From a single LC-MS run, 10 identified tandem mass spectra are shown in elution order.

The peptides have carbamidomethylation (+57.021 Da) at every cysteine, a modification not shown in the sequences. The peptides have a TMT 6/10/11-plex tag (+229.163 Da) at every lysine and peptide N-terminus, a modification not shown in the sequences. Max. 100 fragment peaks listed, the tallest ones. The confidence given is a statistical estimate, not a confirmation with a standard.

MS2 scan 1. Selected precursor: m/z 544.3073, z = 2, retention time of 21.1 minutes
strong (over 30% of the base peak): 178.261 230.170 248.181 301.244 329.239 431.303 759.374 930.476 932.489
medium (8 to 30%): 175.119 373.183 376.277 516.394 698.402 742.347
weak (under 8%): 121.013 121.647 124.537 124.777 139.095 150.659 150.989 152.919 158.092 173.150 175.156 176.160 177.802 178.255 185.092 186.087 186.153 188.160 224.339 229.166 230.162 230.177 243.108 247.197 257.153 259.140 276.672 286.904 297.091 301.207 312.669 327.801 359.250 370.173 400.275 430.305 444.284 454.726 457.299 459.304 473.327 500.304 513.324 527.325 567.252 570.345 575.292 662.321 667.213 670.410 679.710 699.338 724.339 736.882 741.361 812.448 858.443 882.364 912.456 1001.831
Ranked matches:
#1 VPSGQNTR: 0.99
Bond coverage: 7 of 7
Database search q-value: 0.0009
Annotated peaks:
158.092 y(1)-NH3
175.119 y(1)
230.170 whole tag
259.140 y(2)-NH3
301.244 a(1)
329.239 b(1)
370.173 internal PSGQ
373.183 y(3)-NH3
513.324 b(3)
570.345 b(4)
575.292 y(5)
662.321 y(6)
670.410 a(5)
698.402 b(5)
741.361 y(7)-H2O
742.347 y(7)-NH3
759.374 y(7)
812.448 b(6)

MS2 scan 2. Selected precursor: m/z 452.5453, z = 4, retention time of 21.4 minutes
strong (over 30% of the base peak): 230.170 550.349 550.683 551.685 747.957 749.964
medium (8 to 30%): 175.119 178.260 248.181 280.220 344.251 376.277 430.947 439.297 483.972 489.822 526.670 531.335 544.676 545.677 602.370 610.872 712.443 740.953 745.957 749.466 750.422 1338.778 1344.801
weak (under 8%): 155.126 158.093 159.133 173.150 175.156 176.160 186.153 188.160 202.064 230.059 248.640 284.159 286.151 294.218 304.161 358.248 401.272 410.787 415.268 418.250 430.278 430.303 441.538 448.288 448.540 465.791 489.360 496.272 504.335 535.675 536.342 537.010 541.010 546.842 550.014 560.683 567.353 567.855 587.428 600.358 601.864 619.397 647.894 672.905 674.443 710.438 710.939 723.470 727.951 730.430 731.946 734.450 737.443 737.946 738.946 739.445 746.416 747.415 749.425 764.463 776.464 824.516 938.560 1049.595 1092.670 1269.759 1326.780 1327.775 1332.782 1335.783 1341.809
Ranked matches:
#1 KQNTGSKK: 0.90
Bond coverage: 6 of 7
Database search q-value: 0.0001
Annotated peaks:
230.170 whole tag
294.218 b(1)++
358.248 b(2)++
376.277 y(1)
410.787 y(3)++
415.268 b(3)++
439.297 y(4)++
448.288 precursor-NH3++++
448.540 precursor-NH3++++ isotope
465.791 b(4)++
489.822 y(5)++
546.842 y(6)++
587.428 b(1)
601.864 y(7)-H2O++
610.872 y(7)++
1092.670 y(6)

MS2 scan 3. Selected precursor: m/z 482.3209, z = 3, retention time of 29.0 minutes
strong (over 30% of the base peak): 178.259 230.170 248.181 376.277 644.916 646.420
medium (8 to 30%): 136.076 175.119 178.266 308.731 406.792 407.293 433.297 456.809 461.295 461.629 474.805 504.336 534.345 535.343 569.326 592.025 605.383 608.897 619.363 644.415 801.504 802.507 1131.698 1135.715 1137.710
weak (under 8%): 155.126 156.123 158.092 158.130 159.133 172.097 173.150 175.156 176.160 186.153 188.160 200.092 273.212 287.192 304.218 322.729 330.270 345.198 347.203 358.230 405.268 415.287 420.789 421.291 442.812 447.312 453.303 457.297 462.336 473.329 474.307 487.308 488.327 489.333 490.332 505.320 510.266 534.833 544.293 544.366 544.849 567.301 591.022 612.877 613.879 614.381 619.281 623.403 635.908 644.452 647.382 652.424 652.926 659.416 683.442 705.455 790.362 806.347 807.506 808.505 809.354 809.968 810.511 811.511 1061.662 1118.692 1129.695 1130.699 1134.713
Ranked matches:
#1 GKPVATGK: 0.90
Bond coverage: 6 of 7
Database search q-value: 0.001
Taxon: Cricetulus griseus
Annotated peaks:
230.170 whole tag
287.192 b(1)
322.729 b(2)++
376.277 y(1)
415.287 y(2)-H2O
420.789 b(4)++
433.297 y(2)
534.345 y(3)
535.343 b(7)++
605.383 y(4)
644.452 b(2)
801.504 y(6)

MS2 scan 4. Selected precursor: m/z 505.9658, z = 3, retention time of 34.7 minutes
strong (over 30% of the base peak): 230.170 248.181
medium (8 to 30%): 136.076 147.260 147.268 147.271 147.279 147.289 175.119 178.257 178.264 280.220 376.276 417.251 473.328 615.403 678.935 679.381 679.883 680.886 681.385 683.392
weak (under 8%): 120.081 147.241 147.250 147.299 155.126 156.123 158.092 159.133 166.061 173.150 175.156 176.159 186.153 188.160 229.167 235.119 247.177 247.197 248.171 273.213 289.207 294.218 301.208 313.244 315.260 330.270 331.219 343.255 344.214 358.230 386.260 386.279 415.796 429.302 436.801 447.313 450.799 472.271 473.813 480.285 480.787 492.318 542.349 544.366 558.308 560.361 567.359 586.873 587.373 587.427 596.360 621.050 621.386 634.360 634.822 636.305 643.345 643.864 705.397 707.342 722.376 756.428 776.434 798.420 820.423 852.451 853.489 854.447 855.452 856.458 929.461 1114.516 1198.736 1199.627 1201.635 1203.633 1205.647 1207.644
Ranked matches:
#1 KMDSGYK: 0.90
Bond coverage: 5 of 6
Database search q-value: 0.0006
Taxon: Cricetulus griseus
Annotated peaks:
136.076 immonium Y
230.170 whole tag
294.218 b(1)++
376.276 y(1)
417.251 b(3)++
587.427 b(1)
596.360 y(3)
683.392 y(4)
798.420 y(5)
929.461 y(6)

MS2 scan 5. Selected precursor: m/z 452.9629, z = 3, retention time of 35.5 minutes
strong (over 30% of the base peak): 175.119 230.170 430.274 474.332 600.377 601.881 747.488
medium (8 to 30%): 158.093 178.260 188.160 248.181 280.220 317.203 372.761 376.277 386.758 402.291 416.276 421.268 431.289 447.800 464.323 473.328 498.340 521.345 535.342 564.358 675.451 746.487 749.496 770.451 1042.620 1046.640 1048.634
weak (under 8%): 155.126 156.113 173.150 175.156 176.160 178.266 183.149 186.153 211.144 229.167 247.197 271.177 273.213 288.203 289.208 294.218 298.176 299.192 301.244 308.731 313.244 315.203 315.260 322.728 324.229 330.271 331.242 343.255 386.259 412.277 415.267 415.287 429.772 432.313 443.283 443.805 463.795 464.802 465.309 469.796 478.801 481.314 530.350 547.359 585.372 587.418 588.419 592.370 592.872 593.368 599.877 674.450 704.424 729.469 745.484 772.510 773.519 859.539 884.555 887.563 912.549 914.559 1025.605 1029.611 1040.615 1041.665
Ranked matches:
#1 KGQSPLLR: 0.99
Bond coverage: 7 of 7
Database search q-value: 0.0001
Annotated peaks:
158.093 y(1)-NH3
175.119 y(1)
230.170 whole tag
271.177 y(2)-NH3
288.203 y(2)
294.218 b(1)++
298.176 internal SPL
322.728 b(2)++
324.229 internal PLL
386.758 b(3)++
421.268 b(4)-H2O++
430.274 b(4)++
469.796 b(5)-H2O++
478.801 b(5)++
481.314 y(4)-NH3
498.340 y(4)
535.342 b(6)++
585.372 y(5)
770.451 y(7)
772.510 b(3)
859.539 b(4)

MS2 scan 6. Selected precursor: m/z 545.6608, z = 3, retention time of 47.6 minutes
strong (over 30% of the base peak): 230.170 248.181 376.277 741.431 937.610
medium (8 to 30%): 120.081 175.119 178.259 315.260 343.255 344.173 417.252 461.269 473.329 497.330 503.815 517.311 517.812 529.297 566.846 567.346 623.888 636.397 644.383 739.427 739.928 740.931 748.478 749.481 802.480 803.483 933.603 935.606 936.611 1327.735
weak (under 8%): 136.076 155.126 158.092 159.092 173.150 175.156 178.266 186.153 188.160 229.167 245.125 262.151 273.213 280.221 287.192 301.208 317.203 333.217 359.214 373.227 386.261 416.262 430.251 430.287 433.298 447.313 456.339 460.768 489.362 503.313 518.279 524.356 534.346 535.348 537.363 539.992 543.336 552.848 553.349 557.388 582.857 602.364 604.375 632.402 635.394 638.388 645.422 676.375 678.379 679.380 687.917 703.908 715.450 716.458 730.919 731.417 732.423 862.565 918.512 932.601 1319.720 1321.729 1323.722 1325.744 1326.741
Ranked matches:
#1 MKDSLVLQSR: 0.90
Bond coverage: 6 of 9
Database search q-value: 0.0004
Annotated peaks:
158.092 y(1)-NH3
175.119 y(1)
230.170 whole tag
245.125 y(2)-NH3
262.151 y(2)
333.217 a(1)
417.252 b(3)++
460.768 b(4)++
461.269 b(4)++ isotope
517.311 b(5)++
539.992 precursor-NH3+++
566.846 b(6)++
602.364 y(5)
715.450 y(6)
802.480 y(7)

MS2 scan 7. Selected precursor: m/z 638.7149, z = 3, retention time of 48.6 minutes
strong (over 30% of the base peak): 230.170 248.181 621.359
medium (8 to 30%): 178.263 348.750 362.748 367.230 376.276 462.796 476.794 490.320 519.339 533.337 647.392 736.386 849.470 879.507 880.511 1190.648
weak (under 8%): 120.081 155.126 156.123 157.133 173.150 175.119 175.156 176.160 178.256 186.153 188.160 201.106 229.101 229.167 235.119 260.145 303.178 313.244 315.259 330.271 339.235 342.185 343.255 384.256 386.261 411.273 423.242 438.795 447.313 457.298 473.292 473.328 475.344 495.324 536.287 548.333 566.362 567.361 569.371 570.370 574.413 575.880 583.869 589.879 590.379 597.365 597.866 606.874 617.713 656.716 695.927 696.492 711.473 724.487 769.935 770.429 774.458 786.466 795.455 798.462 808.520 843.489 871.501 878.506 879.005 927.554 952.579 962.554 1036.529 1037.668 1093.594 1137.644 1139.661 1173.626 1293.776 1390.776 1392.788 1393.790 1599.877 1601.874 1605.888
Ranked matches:
#1 HKPMLIDMNK: 0.99
Bond coverage: 9 of 9
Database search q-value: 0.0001
Annotated peaks:
230.170 whole tag
339.235 a(1)
342.185 internal PML
362.748 b(2)++
367.230 b(1)
376.276 y(1)
411.273 b(3)++
473.292 y(2)-NH3
476.794 b(4)++
490.320 y(2)
533.337 b(5)++
589.879 b(6)++
590.379 b(6)++ isotope
621.359 y(3)
647.392 b(7)++
696.492 a(2)
724.487 b(2)
736.386 y(4)
769.935 b(9)++
774.458 y(9)++
849.470 y(5)
952.579 b(4)
962.554 y(6)
1093.594 y(7)
1173.626 y(8)-NH3
1190.648 y(8)
1293.776 b(7)

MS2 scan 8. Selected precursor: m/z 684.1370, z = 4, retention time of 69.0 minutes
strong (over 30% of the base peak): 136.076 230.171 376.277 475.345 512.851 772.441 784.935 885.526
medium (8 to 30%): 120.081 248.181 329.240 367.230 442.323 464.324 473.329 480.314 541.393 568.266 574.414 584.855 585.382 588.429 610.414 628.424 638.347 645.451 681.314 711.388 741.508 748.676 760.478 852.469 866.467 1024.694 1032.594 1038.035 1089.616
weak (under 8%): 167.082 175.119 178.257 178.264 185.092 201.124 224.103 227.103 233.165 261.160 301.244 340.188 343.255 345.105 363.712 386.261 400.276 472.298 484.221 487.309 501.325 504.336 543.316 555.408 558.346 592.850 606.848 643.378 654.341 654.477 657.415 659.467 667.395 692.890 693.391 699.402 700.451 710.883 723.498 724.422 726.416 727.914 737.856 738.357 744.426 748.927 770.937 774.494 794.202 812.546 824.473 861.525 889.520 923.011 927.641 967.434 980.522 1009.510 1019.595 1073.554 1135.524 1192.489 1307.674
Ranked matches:
#1 VLVSLAAGGRDEGNYLDDALVK: 0.99
Bond coverage: 16 of 21
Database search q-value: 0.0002
Annotated peaks:
136.076 immonium Y
230.171 whole tag
301.244 a(1)
329.240 b(1)
376.277 y(1)
442.323 b(2)
475.345 y(2)
541.393 b(3)
588.429 y(3)
610.414 b(4)-H2O
628.424 b(4)
659.467 y(4)
699.402 b(12)++
723.498 b(5)-H2O
727.914 b(13)++
741.508 b(5)
774.494 y(5)
784.935 b(14)++
812.546 b(6)
866.467 b(15)++
889.520 y(6)
923.011 b(16)++
980.522 b(17)++
1038.035 b(18)++
1073.554 b(19)++

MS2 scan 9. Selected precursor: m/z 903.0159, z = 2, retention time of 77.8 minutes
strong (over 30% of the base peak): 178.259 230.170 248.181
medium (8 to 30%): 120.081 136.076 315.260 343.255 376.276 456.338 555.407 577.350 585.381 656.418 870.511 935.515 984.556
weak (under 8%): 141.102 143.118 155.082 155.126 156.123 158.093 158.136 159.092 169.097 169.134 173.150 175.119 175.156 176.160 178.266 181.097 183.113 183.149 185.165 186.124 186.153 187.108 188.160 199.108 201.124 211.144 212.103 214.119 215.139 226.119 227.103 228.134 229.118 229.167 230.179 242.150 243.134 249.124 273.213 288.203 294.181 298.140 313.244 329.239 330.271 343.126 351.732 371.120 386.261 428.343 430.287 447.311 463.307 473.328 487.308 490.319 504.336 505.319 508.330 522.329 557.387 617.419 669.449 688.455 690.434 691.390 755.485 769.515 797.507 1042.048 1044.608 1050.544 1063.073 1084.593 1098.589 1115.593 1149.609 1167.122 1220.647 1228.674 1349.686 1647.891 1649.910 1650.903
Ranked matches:
#1 LIEAVDNMLSNK: 0.99
Bond coverage: 11 of 11
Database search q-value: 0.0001
Annotated peaks:
230.170 whole tag
315.260 a(1)
343.255 b(1)
376.276 y(1)
428.343 a(2)
456.338 b(2)
490.319 y(2)
557.387 a(3)
577.350 y(3)
585.381 b(3)
656.418 b(4)
690.434 y(4)
755.485 b(5)
870.511 b(6)
935.515 y(6)
984.556 b(7)
1050.544 y(7)
1115.593 b(8)
1149.609 y(8)
1220.647 y(9)
1228.674 b(9)
1349.686 y(10)

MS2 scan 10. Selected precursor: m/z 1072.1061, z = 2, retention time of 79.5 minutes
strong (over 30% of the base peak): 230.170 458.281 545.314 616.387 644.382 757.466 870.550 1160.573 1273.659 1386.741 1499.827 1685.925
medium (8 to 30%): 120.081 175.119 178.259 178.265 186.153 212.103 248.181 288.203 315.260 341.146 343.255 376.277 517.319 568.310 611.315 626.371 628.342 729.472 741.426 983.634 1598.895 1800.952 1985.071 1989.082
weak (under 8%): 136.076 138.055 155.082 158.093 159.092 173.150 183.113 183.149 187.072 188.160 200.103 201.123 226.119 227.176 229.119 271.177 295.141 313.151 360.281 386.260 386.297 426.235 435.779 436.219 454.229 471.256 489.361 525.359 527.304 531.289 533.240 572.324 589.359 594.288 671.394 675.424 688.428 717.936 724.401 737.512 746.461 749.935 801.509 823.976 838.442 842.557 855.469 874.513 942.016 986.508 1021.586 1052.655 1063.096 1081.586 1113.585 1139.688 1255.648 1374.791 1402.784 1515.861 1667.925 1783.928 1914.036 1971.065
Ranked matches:
#1 LDSVLLLSSMNLPGGELR: 0.99
Bond coverage: 14 of 17
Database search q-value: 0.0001
Annotated peaks:
155.082 internal PG
158.093 y(1)-NH3
175.119 y(1)
183.113 internal LS-H2O
187.072 internal GE
201.123 internal LS
212.103 internal PGG
227.176 internal LL
230.170 whole tag
271.177 y(2)-NH3
288.203 y(2)
315.260 a(1)
341.146 internal PGGE
343.255 b(1)
454.229 internal PGGEL
458.281 b(2)
517.319 a(3)
527.304 b(3)-H2O
531.289 y(5)
545.314 b(3)
611.315 y(6)-NH3
616.387 a(4)
626.371 b(4)-H2O
628.342 y(6)
644.382 b(4)
724.401 y(7)-NH3
729.472 a(5)
741.426 y(7)
757.466 b(5)
838.442 y(8)-NH3
842.557 a(6)
855.469 y(8)
870.550 b(6)
983.634 b(7)
986.508 y(9)
1052.655 b(8)-H2O
1063.096 precursor-H2O++
1139.688 b(9)-H2O
1160.573 y(11)
1255.648 y(12)-H2O
1273.659 y(12)
1374.791 a(11)
1386.741 y(13)
1402.784 b(11)
1499.827 y(14)
1515.861 b(12)
1598.895 y(15)
1667.925 y(16)-H2O
1685.925 y(16)
1783.928 y(17)-NH3
1800.952 y(17)

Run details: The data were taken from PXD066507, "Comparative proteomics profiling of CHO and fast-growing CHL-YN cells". This sample is of Cricetulus griseus origin. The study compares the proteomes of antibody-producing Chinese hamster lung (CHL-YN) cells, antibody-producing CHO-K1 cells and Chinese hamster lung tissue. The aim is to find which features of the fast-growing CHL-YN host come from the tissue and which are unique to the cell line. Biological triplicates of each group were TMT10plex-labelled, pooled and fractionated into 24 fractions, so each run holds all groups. Recorded for this sample: tmt channels: CHO-K1-IgG cells, CHL-YN-IgG cells, lung tissue (triplicates); fraction: 24. Digested with trypsin. Instrument = Orbitrap Fusion Lumos; fragmentation = HCD.